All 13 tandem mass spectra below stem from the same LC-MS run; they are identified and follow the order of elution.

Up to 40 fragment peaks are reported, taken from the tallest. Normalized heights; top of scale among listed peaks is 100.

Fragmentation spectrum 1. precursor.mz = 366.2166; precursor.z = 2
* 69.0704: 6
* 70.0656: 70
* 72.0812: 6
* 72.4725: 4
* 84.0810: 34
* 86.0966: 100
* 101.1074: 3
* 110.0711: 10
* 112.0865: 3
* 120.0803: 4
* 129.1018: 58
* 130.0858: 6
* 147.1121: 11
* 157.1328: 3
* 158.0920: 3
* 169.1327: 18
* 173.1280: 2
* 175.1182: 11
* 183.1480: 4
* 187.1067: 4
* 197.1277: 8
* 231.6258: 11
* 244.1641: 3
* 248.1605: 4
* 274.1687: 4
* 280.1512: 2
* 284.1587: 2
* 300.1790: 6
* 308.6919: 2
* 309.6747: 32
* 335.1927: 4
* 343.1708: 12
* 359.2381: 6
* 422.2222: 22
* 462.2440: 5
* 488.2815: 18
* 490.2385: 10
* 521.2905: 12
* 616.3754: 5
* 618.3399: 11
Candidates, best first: {"IPVSSTK": 0.99}
Order not shown by the fragments: none
Peaks accounted for: 70.07 P immonium; 72.08 V immonium; 84.08 K-NH3 immonium; 86.10 L/I immonium; 101.11 K immonium; 129.10 y1-H2O; 130.09 y1-NH3; 147.11 y1; 169.13 PV-CO internal; 183.15 a2; 187.11 VS internal; 197.13 PV internal; 248.16 y2; 284.16 PVS internal; 309.67 y6++; 335.19 y3; 422.22 y4; 521.29 y5; 618.34 y6

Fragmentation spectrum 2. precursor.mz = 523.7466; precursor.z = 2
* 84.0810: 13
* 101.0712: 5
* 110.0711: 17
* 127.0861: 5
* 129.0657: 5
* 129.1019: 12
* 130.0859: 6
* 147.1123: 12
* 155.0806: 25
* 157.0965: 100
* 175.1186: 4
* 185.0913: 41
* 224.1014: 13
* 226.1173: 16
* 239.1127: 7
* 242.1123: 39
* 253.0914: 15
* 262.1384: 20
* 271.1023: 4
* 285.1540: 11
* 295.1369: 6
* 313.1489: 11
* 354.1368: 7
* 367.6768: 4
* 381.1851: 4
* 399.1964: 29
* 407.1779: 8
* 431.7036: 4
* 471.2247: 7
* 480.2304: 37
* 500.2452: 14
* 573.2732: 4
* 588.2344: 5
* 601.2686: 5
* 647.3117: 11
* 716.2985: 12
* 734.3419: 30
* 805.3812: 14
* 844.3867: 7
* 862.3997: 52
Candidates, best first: {"SPGASFTHDK": 0.99}
Order not shown by the fragments: none
Peaks accounted for: 84.08 K-NH3 immonium; 101.07 GA-CO internal; 110.07 H immonium; 127.09 PG-CO internal; 129.07 GA internal; 129.10 y1-H2O; 130.09 y1-NH3; 147.11 y1; 155.08 PG internal; 157.10 a2; 185.09 b2; 224.10 b3-H2O; 226.12 PGA internal; 239.11 TH internal; 242.11 b3; 253.09 HD internal; 262.14 y2; 285.15 a4; 295.14 b4-H2O; 313.15 b4; 354.14 THD internal; 367.68 y6++; 381.19 y3-H2O; 399.20 y3; 431.70 y8++; 471.22 y9-H2O++; 480.23 y9++; 500.25 y4; 647.31 y5; 734.34 y6; 805.38 y7; 844.39 y8-H2O; 862.40 y8

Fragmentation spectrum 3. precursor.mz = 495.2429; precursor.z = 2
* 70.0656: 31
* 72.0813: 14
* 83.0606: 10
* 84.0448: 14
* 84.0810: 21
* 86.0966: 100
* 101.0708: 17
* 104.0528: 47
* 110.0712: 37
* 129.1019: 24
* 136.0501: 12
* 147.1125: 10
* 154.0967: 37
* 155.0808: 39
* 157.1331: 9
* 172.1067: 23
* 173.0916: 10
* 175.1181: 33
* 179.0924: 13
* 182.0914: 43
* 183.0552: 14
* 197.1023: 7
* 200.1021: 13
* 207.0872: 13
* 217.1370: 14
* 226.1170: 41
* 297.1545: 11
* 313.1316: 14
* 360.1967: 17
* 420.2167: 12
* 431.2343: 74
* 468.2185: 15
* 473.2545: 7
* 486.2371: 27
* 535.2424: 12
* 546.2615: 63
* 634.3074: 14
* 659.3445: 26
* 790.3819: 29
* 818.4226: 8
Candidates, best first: {"QAMIDAGQR": 0.99}
Order not shown by the fragments: Q1-A2, G7-Q8
Peaks accounted for: 84.04 Q-NH3 immonium; 86.10 L/I immonium; 101.07 a1; 104.05 M immonium; 172.11 a2; 175.12 y1; 182.09 b2-H2O; 200.10 b2; 313.13 b3-H2O; 360.20 y3; 431.23 y4; 486.24 precursor-H2O++; 546.26 y5; 659.34 y6; 790.38 y7

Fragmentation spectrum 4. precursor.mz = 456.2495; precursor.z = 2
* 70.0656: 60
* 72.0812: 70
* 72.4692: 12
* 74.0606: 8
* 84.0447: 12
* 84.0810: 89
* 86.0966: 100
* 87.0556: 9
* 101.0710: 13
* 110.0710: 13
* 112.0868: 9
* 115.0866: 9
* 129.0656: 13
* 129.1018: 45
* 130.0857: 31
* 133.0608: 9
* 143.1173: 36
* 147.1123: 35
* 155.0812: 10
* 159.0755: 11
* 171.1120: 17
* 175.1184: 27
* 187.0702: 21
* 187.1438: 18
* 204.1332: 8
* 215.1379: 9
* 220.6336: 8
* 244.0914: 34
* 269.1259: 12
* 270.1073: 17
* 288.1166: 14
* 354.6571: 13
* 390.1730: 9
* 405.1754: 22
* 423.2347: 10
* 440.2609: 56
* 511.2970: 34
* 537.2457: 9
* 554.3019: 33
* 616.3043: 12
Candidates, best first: {"GETLAPPAR": 0.99}
Order not shown by the fragments: G1-E2, P6-A8
Peaks accounted for: 70.07 P immonium; 74.06 T immonium; 84.04 E-H2O immonium; 86.10 L/I immonium; 112.09 R-NH3 immonium; 159.08 a2; 175.12 y1; 187.07 b2; 220.63 y4++; 270.11 b3-H2O; 288.12 b3; 423.23 y4-NH3; 440.26 y4; 511.30 y5

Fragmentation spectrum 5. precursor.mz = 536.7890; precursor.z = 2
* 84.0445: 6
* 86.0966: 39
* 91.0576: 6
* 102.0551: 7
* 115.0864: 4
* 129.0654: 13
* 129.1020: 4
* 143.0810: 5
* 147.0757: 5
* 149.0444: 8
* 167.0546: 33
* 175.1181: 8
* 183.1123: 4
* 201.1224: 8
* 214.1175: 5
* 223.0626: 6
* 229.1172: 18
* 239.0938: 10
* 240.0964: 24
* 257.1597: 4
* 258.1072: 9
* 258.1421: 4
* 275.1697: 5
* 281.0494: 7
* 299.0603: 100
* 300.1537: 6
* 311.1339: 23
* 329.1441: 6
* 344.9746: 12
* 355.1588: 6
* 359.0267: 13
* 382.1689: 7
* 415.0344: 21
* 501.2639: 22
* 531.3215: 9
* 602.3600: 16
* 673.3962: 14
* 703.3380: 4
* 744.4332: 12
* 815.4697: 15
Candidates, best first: {"EQAAAAGLSVR": 0.99}
Order not shown by the fragments: E1-Q2, G7-V10
Peaks accounted for: 84.04 E-H2O immonium; 86.10 L/I immonium; 102.06 a1; 175.12 y1; 214.12 AAA internal; 240.10 b2-H2O; 257.16 y2-NH3; 258.11 b2; 258.14 GLS internal; 311.13 b3-H2O; 329.14 b3; 382.17 b4-H2O; 531.32 y5; 602.36 y6; 673.40 y7; 744.43 y8; 815.47 y9

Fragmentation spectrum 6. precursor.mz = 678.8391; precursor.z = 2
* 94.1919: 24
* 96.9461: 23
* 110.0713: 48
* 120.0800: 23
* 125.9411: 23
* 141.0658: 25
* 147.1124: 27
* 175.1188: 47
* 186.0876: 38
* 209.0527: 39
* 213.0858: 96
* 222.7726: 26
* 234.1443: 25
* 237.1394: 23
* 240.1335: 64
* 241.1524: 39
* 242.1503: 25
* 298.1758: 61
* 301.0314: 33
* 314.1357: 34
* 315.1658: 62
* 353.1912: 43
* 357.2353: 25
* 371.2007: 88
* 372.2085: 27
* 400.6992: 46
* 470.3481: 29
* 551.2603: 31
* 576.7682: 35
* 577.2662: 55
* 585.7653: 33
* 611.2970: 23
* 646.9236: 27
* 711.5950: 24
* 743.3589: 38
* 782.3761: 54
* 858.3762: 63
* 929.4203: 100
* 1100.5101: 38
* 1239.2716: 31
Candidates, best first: {"GSLGLADESGVHSK": 0.90}
Order not shown by the fragments: G1-G4, A6-E8, S9-V11
Peaks accounted for: 110.07 H immonium; 147.11 y1; 234.14 y2; 240.13 b3-H2O; 242.15 GLA internal; 315.17 b4; 353.19 y3-H2O; 371.20 y3; 743.36 b8; 929.42 y9

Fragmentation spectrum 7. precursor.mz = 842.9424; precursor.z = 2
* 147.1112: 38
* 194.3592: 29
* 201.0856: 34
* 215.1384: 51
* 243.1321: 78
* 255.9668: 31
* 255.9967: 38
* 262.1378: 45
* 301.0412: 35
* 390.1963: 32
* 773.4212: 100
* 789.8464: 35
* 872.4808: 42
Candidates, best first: {"LEAEQNKVAALQQDK": 0.90}
Order not shown by the fragments: L1-E2, A3-K7, A9-Q12
Peaks accounted for: 147.11 y1; 201.09 EA internal; 215.14 a2; 243.13 b2; 262.14 y2; 390.20 y3; 773.42 y7; 872.48 y8

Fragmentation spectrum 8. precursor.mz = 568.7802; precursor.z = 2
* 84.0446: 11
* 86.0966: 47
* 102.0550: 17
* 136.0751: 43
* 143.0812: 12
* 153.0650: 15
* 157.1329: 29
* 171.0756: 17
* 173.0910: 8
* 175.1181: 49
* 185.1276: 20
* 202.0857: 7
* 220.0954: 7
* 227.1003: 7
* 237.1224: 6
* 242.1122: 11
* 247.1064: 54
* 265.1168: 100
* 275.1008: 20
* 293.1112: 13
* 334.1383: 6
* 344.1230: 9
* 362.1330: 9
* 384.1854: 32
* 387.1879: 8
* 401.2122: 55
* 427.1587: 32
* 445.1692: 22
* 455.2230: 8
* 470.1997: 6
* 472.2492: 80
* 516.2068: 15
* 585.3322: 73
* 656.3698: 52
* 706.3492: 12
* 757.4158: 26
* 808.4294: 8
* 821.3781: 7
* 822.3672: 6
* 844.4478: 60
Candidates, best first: {"EYSTALAPER": 0.99}
Order not shown by the fragments: E1-Y2, P8-E9
Peaks accounted for: 84.04 E-H2O immonium; 86.10 L/I immonium; 102.06 a1; 136.08 Y immonium; 157.13 AL-CO internal; 173.09 TA internal; 175.12 y1; 185.13 AL internal; 227.10 PE internal; 265.12 a2; 275.10 b2-H2O; 293.11 b2; 362.13 b3-H2O; 384.19 y3-NH3; 401.21 y3; 455.22 y4-NH3; 472.25 y4; 585.33 y5; 656.37 y6; 757.42 y7; 844.45 y8

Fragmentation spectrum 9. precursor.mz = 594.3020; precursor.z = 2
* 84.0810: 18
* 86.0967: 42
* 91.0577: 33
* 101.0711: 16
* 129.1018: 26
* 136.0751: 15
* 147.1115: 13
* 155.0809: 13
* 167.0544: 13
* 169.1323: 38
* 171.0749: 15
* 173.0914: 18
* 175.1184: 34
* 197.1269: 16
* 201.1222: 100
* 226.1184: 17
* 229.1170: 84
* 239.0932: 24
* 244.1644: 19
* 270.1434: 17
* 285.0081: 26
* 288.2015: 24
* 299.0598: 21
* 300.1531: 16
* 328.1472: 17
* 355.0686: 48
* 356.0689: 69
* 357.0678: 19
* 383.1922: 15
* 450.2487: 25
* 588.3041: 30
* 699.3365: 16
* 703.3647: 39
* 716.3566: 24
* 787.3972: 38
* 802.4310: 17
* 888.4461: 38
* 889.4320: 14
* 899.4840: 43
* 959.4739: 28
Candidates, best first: {"DLATAQGNELR": 0.99}
Order not shown by the fragments: D1-L2, G7-E9
Peaks accounted for: 86.10 L/I immonium; 101.07 Q immonium; 155.08 AT-H2O internal; 173.09 AT internal; 175.12 y1; 201.12 a2; 229.12 b2; 288.20 y2; 300.15 b3; 383.19 b4-H2O; 588.30 y5; 699.34 y6-NH3; 716.36 y6; 787.40 y7; 888.45 y8; 959.47 y9

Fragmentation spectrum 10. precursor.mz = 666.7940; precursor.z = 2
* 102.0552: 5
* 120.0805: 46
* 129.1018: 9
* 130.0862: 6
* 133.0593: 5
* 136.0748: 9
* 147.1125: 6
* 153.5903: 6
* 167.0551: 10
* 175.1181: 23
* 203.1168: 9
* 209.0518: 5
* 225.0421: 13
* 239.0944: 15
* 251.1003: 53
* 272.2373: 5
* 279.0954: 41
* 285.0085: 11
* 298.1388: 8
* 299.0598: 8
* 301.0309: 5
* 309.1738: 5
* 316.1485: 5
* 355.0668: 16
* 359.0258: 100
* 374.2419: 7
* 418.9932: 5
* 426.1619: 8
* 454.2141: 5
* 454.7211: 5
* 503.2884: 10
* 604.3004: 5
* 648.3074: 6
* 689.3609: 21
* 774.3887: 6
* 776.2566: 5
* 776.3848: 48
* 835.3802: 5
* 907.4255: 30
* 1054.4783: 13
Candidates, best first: {"DYFMSGEEAKR": 0.99}
Order not shown by the fragments: D1-Y2, G6-E7, A9-K10
Peaks accounted for: 102.06 E immonium; 120.08 F immonium; 136.07 Y immonium; 175.12 y1; 251.10 a2; 279.10 b2; 374.24 y3; 426.16 b3; 454.21 y8++; 503.29 y4; 689.36 y6; 776.38 y7; 907.43 y8; 1054.48 y9

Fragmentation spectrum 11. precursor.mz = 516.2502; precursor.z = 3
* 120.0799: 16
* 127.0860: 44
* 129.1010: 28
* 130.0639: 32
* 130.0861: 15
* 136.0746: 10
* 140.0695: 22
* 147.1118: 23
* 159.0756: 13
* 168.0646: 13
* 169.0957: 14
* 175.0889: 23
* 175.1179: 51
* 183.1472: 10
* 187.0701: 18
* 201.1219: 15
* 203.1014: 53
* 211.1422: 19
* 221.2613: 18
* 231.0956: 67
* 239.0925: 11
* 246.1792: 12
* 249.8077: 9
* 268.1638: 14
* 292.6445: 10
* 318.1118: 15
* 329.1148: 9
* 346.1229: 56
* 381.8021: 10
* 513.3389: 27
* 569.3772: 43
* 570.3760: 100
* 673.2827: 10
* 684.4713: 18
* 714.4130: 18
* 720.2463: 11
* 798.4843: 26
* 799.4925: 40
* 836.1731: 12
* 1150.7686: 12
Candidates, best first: {"AMDATDDLSNPAVVK": 0.90}
Order not shown by the fragments: A1-D3, A4-D7, S9-N10, P11-V13
Peaks accounted for: 129.10 y1-H2O; 130.09 y1-NH3; 147.11 y1; 175.09 a2; 246.18 y2; 318.11 b3; 513.34 y5; 714.41 y7; 720.25 b7

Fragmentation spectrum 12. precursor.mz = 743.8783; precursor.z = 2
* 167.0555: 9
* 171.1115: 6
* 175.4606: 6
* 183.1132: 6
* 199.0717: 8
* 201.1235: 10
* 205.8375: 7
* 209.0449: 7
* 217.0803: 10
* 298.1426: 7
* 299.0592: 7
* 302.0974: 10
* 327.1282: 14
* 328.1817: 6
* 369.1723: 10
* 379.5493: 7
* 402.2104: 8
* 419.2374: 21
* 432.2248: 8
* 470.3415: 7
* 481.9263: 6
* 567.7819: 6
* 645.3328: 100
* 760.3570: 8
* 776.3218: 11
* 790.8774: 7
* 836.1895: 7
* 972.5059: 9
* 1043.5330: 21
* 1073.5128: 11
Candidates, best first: {"AGDTVAVIDPEPFR": 0.90}
Order not shown by the fragments: A1-V5, V7-I8, P10-E11, P12-R14
Peaks accounted for: 171.11 VA internal; 183.11 TV-H2O internal; 199.07 DT-H2O internal; 201.12 TV internal; 217.08 DT internal; 327.13 b4-H2O; 328.18 VID internal; 402.21 y3-NH3; 419.24 y3; 645.33 y5; 760.36 y6; 972.51 y8; 1043.53 y9

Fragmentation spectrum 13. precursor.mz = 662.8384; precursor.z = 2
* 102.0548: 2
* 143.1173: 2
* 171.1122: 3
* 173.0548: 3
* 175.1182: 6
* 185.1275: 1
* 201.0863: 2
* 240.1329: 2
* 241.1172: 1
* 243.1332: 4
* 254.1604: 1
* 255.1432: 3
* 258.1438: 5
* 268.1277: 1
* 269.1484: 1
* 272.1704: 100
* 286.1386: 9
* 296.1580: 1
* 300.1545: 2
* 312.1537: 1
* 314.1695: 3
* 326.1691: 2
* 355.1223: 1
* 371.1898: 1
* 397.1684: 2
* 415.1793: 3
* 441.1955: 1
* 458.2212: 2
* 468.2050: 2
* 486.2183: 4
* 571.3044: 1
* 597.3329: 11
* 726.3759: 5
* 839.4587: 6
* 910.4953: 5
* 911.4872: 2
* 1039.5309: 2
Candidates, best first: {"DGLEALEPLDPR": 0.99}
Order not shown by the fragments: D1-G2, P8-D10
Peaks accounted for: 102.05 E immonium; 143.12 GL-CO internal; 171.11 GL internal; 173.05 b2; 175.12 y1; 185.13 AL internal; 201.09 EA internal; 243.13 LE internal; 254.16 y2-H2O; 255.14 y2-NH3; 258.14 a3; 268.13 b3-H2O; 272.17 y2; 286.14 b3; 296.16 LEA-H2O internal; 300.15 GLE internal; 314.17 LEA internal; 326.17 PLD internal; 371.19 GLEA internal; 397.17 b4-H2O; 415.18 b4; 458.22 a5; 468.21 b5-H2O; 486.22 b5; 597.33 y5; 726.38 y6; 839.46 y7; 910.50 y8; 1039.53 y9

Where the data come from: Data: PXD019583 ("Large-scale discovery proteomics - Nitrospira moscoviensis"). The sample was sourced from Nitrospira moscoviensis. The sample: run type: fraction series; strain: M-1; genome: NZ_CP011801.1; material: cells; medium: NOB mineral salts medium with nitrite; setting: membrane bioreactor, steady state; extract: soluble protein fraction, high pH reversed-phase fractionated; fraction: high pH fraction 2. Peptides were generated by digestion with trypsin. Data were collected on Q Exactive.